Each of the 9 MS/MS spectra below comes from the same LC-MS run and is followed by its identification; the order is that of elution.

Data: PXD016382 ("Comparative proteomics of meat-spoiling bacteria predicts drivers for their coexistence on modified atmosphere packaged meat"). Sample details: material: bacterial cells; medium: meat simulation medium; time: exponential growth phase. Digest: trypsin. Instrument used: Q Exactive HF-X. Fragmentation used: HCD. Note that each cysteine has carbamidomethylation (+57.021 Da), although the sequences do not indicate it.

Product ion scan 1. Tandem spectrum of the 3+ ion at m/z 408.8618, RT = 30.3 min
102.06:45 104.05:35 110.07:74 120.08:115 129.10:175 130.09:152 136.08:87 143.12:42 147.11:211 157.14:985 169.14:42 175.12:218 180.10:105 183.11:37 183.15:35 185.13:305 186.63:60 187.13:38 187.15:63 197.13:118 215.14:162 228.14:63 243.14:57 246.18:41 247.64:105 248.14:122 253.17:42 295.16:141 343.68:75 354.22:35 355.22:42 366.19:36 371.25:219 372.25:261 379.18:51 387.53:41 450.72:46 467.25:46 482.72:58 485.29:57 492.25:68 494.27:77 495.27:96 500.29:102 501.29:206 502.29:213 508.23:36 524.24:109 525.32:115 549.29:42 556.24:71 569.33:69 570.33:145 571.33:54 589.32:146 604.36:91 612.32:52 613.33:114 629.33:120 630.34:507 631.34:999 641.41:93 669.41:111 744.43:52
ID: LM[Oxidation]YDHGM[Oxidation]IGR
Conf.: 0.90
Molecular formula: C51H81N15O16S2 | Neutral mass: 1223.564 Da | Residues the ladder does not order: Y3-D4, G6-G9
Marked peaks: 175.12 (y1) | 197.13 (b2-CH4SO) | 524.24 (y9-CH4SO(2+)) | 136.08 (imm. Y) | 343.68 (y6(2+)) | 110.07 (imm. H) | 556.24 (y9(2+)) | 482.72 (y8(2+)) | 485.29 (y5-CH4SO) | 450.72 (y8-CH4SO(2+)) | 549.29 (y5) | 387.53 (p-CH4SO(3+)) | 104.05 (imm. M)

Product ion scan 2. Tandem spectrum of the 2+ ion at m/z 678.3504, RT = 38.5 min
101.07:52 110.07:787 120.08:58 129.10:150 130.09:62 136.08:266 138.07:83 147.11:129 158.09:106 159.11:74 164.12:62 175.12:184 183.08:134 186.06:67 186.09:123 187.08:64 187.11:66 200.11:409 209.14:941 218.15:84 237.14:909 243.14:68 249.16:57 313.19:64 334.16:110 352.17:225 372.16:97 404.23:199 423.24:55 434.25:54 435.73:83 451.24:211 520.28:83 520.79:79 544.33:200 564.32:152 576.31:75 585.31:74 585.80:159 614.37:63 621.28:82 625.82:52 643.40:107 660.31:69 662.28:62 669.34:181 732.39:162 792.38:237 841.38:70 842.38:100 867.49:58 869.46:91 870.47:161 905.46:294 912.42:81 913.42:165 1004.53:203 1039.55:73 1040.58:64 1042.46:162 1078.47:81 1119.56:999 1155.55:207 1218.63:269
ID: HVDVLICDTAGR
Conf.: 0.99
Molecular formula: C56H94N18O19S | Neutral mass: 1354.686 Da | Residues the ladder does not order: I6-D8, T9-G11
Marked peaks: 1119.56 (y10) | 209.14 (a2) | 237.14 (b2) | 110.07 (imm. H) | 905.46 (y8) | 1218.63 (y11) | 792.38 (y7) | 352.17 (b3) | 451.24 (b4) | 1004.53 (y9) | 404.23 (y4) | 175.12 (y1) | 669.34 (p-H2O(2+)) | 564.32 (b5) | 334.16 (b3-H2O) | 158.09 (y1-NH3) | 423.24 (a4)

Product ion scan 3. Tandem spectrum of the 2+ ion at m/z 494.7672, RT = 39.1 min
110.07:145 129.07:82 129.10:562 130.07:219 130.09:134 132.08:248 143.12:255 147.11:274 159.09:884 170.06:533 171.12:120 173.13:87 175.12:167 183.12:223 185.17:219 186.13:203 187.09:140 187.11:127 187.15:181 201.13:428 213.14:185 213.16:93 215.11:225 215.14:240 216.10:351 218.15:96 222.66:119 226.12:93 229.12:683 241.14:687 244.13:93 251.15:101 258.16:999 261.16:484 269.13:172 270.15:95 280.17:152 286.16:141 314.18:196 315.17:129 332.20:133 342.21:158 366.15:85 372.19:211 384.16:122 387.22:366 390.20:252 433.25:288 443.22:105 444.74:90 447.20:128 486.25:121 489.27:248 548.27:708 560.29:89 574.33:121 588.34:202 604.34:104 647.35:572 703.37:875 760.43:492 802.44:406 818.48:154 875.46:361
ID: WVDVVENK
Conf.: 0.99
Molecular formula: C45H69N11O14 | Neutral mass: 987.520 Da | Residues the ladder does not order: none
Marked peaks: 258.16 (a2) | 159.09 (imm. W) | 703.37 (y6) | 129.10 (y1-H2O) | 261.16 (y2) | 802.44 (y7) | 147.11 (y1) | 390.20 (y3) | 489.27 (y4) | 372.19 (y3-H2O) | 588.34 (y5) | 314.18 (internal VDV) | 286.16 (b2) | 130.09 (y1-NH3) | 486.25 (p-NH3(2+)) | 443.22 (internal DVVE) | 244.13 (y2-NH3)

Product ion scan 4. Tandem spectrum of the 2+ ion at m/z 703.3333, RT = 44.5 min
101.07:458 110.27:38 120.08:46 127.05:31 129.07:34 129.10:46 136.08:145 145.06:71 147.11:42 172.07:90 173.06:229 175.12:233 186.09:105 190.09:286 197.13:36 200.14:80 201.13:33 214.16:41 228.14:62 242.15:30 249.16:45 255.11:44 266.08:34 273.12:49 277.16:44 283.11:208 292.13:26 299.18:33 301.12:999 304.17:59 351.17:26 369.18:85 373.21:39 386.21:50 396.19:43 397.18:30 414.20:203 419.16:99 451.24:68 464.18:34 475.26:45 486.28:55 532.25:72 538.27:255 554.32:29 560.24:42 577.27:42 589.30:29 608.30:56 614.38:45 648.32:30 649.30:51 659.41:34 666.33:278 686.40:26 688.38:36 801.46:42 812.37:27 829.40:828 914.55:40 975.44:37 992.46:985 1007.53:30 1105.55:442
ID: DGQLYYQSFER
Conf.: 0.99
Molecular formula: C63H88N16O21 | Neutral mass: 1404.652 Da | Residues the ladder does not order: D1-G2
Marked peaks: 301.12 (b3) | 992.46 (y7) | 829.40 (y6) | 101.07 (imm. Q) | 1105.55 (y8) | 666.33 (y5) | 538.27 (y4) | 175.12 (y1) | 173.06 (b2) | 283.11 (b3-H2O) | 414.20 (b4) | 136.08 (imm. Y) | 186.09 (internal GQ) | 145.06 (a2) | 451.24 (y3) | 304.17 (y2) | 608.30 (y9-H2O(2+)) | 649.30 (y5-NH3) | 386.21 (a4) | 273.12 (a3) | 120.08 (imm. F) | 249.16 (internal LY-CO) | 277.16 (internal LY) | 396.19 (b4-H2O) | 560.24 (b5-NH3) | 577.27 (b5) | 214.16 (internal QL-CO) | 975.44 (y7-NH3) | 299.18 (internal GQL) | 648.32 (y5-H2O) | 397.18 (b4-NH3) | 242.15 (internal QL) | 812.37 (y6-NH3) | 292.13 (internal YQ)
Probable second peptide in the scan: TSTAMLIVNPSSGK, 2+, precursor 703.38. Ions: 147.11 (y1) | 475.26 (y5) | 589.30 (y6) | 801.46 (y8) | 914.55 (y9)

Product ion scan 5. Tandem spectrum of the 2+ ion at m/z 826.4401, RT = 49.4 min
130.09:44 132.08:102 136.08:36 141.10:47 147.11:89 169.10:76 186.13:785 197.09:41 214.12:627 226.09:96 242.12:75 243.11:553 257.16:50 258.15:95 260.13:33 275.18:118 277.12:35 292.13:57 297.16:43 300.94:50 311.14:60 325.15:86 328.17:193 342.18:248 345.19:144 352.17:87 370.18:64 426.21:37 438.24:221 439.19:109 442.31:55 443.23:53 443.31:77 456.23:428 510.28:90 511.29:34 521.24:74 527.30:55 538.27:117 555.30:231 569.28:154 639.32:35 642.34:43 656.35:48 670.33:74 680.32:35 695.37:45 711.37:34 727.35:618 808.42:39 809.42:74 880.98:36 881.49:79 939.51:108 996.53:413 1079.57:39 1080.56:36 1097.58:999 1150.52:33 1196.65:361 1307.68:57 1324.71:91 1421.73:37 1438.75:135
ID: NVNQVTGLVGTMYQK
Conf.: 0.99
Molecular formula: C71H118N20O23S | Neutral mass: 1650.866 Da | Residues the ladder does not order: N1-V2, L8-V9
Marked peaks: 1097.58 (y10) | 186.13 (a2) | 214.12 (b2) | 727.35 (y6) | 243.11 (internal NQ) | 456.23 (b4) | 996.53 (y9) | 1196.65 (y11) | 342.18 (internal VNQ) | 555.30 (b5) | 438.24 (y3) | 328.17 (b3) | 569.28 (y4) | 1438.75 (y13) | 275.18 (y2) | 538.27 (b5-NH3) | 939.51 (y8) | 258.15 (y2-NH3) | 1324.71 (y12) | 147.11 (y1) | 670.33 (y5) | 809.42 (b8-NH3) | 311.14 (b3-NH3) | 1307.68 (y12-NH3) | 292.13 (internal YQ) | 527.30 (a5) | 443.23 (internal NQVT) | 257.16 (y2-H2O) | 656.35 (b6) | 130.09 (y1-NH3) | 197.09 (b2-NH3) | 1079.57 (y10-H2O) | 1421.73 (y13-NH3) | 1080.56 (y10-NH3) | 136.08 (imm. Y) | 639.32 (b6-NH3) | 711.37 (y13-NH3(2+))

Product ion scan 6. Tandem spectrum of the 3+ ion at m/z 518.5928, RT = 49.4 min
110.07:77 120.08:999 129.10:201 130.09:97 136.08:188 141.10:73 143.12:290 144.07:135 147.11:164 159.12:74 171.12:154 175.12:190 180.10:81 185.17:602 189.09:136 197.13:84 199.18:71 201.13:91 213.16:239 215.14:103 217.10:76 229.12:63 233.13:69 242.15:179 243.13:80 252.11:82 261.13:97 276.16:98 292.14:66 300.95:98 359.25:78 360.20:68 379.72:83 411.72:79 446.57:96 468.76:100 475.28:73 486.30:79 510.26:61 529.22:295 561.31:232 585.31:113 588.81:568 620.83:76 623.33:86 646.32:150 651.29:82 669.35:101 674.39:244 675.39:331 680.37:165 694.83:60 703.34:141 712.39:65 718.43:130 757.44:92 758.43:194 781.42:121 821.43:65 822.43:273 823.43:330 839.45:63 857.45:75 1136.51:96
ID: NHGYGPFTGLDTFK
Conf.: 0.99
Molecular formula: C72H100N18O21 | Neutral mass: 1552.757 Da | Residues the ladder does not order: N1-H2, G3-G5, P6-F7, G9-L10, D11-F13
Marked peaks: 120.08 (imm. F) | 529.22 (b5) | 129.10 (y1-H2O) | 136.08 (imm. Y) | 680.37 (y6) | 147.11 (y1) | 781.42 (y7) | 130.09 (y1-NH3) | 252.11 (b2) | 110.07 (imm. H) | 510.26 (y4)
Probable second peptide in the scan: VLM[Oxidation]LSDLAR, 2+, precursor 517.30. Ions: 175.12 (y1) | 213.16 (b2) | 360.20 (b3) | 561.31 (y5) | 674.39 (y6) | 821.43 (y7)

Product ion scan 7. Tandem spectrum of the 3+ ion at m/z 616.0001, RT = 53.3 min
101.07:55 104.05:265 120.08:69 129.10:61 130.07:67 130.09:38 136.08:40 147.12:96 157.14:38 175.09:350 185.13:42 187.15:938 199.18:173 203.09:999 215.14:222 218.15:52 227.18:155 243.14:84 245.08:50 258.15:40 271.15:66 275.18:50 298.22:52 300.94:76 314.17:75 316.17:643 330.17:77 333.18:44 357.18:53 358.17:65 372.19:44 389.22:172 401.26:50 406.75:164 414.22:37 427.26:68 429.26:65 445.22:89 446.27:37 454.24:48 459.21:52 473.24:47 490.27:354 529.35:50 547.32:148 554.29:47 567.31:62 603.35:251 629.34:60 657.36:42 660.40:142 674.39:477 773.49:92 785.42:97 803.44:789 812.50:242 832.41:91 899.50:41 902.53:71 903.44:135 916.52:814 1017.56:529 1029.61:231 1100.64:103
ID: YLHFAEAAMPEVQIVK
Conf.: 0.90
Molecular formula: C86H132N20O23S | Neutral mass: 1844.978 Da | Residues the ladder does not order: Y1-L2, F4-A7, P10-V15
Marked peaks: 104.05 (imm. M) | 812.50 (y7) | 406.75 (y7(2+)) | 903.44 (b8) | 785.42 (y14(2+)) | 147.12 (y1) | 832.41 (b7) | 120.08 (imm. F) | 129.10 (y1-H2O) | 101.07 (imm. Q) | 136.08 (imm. Y) | 130.09 (y1-NH3) | 414.22 (b3)
Probable second peptide in the scan: TIDELITLDAK, 2+, precursor 616.35. Ions: 215.14 (b2) | 218.15 (y2) | 330.17 (b3) | 333.18 (y3) | 446.27 (y4) | 459.21 (b4) | 547.32 (y5) | 660.40 (y6) | 773.49 (y7) | 902.53 (y8) | 1017.56 (y9)

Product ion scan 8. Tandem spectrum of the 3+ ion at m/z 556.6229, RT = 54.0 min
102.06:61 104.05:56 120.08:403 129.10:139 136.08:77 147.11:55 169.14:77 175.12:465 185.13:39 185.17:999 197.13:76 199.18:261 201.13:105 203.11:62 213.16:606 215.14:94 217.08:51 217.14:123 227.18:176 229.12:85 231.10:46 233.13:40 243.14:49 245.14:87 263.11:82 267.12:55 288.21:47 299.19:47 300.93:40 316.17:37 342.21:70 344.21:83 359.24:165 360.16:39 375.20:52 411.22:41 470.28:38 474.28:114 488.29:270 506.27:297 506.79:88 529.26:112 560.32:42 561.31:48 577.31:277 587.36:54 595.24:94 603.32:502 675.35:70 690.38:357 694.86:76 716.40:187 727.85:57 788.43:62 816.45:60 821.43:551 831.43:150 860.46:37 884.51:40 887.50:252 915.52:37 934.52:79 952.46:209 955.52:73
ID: KMTLSEFDLDEALR
Conf.: 0.99
Molecular formula: C72H118N18O25S | Neutral mass: 1666.847 Da | Residues the ladder does not order: K1-L4, E6-F7
Marked peaks: 603.32 (y5) | 175.12 (y1) | 120.08 (imm. F) | 488.29 (y4) | 952.46 (b8) | 716.40 (y6) | 359.24 (y3) | 831.43 (y7) | 474.28 (b4) | 102.06 (imm. E) | 104.05 (imm. M) | 561.31 (b5) | 288.21 (y2) | 470.28 (y4-H2O)
Probable second peptide in the scan: IIVLDLSANR, 2+, precursor 557.34. Ions: 227.18 (b2) | 560.32 (y5) | 675.35 (y6) | 788.43 (y7) | 887.50 (y8)

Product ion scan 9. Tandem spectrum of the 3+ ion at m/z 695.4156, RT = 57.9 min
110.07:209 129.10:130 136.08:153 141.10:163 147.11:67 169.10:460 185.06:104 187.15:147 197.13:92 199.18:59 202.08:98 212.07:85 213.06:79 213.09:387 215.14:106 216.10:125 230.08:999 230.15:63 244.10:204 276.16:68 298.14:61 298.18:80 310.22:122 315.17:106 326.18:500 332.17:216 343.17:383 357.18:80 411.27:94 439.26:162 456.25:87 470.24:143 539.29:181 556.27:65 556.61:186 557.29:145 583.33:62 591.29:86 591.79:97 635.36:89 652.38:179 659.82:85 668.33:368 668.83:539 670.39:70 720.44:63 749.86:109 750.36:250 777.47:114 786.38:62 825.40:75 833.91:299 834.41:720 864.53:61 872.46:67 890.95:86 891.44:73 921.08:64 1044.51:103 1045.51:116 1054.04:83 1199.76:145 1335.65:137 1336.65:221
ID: NELGLETKPVILGPISYLK
Conf.: 0.90
Molecular formula: C97H162N22O28 | Neutral mass: 2083.225 Da | Residues the ladder does not order: N1-E2, G4-K8, P9-L12, P14-L18
Marked peaks: 244.10 (b2) | 136.08 (imm. Y) | 1199.76 (y11) | 129.10 (y1-H2O) | 216.10 (a2) | 777.47 (y7) | 357.18 (b3) | 147.11 (y1) | 921.08 (y17(2+)) | 720.44 (y6) | 864.53 (y16(2+))
Probable second peptide in the scan: DNILTLPDILPAYPGHGDSTTIGHEK, 4+, precursor 694.37. Ions: 230.08 (b2) | 276.16 (y2) | 343.17 (b3) | 456.25 (b4) | 470.24 (y4) | 583.33 (y5) | 872.46 (y8) | 1044.51 (y10) | 1335.65 (y13)